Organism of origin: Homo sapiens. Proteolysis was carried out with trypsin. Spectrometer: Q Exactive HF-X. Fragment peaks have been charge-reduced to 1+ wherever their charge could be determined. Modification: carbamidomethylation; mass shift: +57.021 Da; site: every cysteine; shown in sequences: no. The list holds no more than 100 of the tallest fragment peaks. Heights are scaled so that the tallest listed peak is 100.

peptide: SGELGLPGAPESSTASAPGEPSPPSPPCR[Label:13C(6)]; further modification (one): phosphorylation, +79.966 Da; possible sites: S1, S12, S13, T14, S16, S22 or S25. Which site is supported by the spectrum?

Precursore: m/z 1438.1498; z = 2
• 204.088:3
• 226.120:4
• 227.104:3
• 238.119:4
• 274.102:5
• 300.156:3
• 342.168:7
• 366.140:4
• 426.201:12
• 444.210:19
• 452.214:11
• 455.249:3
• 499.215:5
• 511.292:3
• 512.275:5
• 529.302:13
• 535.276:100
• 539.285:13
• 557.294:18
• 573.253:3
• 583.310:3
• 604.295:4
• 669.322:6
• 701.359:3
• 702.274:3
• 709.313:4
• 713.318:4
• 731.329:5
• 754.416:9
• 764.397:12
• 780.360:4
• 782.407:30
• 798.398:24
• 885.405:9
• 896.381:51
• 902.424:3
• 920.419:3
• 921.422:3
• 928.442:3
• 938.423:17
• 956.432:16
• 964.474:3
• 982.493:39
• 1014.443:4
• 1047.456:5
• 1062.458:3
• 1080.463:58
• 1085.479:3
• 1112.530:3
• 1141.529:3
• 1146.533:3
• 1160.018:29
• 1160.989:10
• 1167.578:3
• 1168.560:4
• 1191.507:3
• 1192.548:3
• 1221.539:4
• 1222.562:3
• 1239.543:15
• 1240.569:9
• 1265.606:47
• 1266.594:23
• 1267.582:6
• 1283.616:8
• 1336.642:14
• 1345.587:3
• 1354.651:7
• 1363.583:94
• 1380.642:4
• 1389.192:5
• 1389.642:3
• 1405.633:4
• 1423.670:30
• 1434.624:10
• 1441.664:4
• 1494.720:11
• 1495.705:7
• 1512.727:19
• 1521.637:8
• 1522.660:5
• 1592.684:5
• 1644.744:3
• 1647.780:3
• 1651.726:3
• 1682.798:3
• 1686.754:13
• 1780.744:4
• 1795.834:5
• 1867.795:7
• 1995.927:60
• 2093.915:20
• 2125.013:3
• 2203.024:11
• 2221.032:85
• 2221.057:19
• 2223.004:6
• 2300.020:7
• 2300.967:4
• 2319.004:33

S25 carries the modification: SGELGLPGAPESSTASAPGEPSPPS[Phospho]PPCR[Label:13C(6)]. ion(s): y5 at 702.274 and y7 at 896.381 | fits: S25 | does not fit: S22. Looking at y7 at 896.381, y9 at 1080.463 and y12 at 1363.583, the match is with S25, not with S16. Ion(s) y7 at 896.381, y9 at 1080.463 and b20 at 1795.834: match for S25, no match for T14.

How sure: 99%
Annotation: y4 535.276, y12 1363.583, y23-H3PO4 2221.032, y20-H3PO4 1995.927, y9 1080.463, y7 896.381, b14-H2O 1265.606, y9-H3PO4 982.493, y23 2319.004, b16-H2O 1423.670, b9 782.407, y23^2+ 1160.018, y7-H3PO4 798.398, y20 2093.915, b17 1512.727, b5 444.210, b6 557.294, b15-H2O 1336.642, b6-H2O 539.285, a6 529.302, b5-H2O 426.201, b9-H2O 764.397, PGAPE internal 452.214, b17-H2O 1494.720, y13 1434.624, a9 754.416, y18-H3PO4^2+ 885.405, y14 1521.637, b14 1283.616, y18 1867.795, b15 1354.651, b20 1795.834, y15 1592.684, y20^2+ 1047.456, b3 274.102, y5-H3PO4 604.295, b16 1441.664, y11-H3PO4 1168.560, PGA internal 226.120, y23-H2O 2300.967, y17 1780.744, y9-H2O 1062.458, y17-H3PO4 1682.798, y5 702.274, PESSTA internal 573.253, PE internal 227.104, y10-H2O 1191.507, y6-H3PO4 701.359, GEL internal 300.156, y24-H3PO4^2+ 1167.578, y12-H2O 1345.587